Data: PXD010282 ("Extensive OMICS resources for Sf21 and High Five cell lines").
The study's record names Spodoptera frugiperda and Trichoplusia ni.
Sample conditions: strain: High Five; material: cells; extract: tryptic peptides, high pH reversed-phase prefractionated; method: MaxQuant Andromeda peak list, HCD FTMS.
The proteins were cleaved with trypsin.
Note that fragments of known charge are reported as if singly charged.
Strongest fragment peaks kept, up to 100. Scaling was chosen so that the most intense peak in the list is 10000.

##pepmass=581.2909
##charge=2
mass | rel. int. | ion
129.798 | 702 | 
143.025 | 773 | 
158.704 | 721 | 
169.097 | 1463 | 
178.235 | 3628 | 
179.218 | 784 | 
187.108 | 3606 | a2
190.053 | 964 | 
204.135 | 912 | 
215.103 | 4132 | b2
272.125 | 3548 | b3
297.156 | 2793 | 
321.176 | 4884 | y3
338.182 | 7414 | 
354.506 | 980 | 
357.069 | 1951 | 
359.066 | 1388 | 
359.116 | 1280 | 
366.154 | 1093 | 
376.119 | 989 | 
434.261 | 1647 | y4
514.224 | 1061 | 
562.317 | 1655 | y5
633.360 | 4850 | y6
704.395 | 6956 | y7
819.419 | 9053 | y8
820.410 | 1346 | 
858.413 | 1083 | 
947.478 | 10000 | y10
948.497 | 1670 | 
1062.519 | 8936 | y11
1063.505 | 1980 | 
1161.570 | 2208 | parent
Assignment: VDGADAAQISSK, near certain, 99%
PTMs: none | Elemental formula: C47H80N14O20 | Monoisotopic mass: 1160.5673 Da | Backbone bonds with an ion: 9 of 11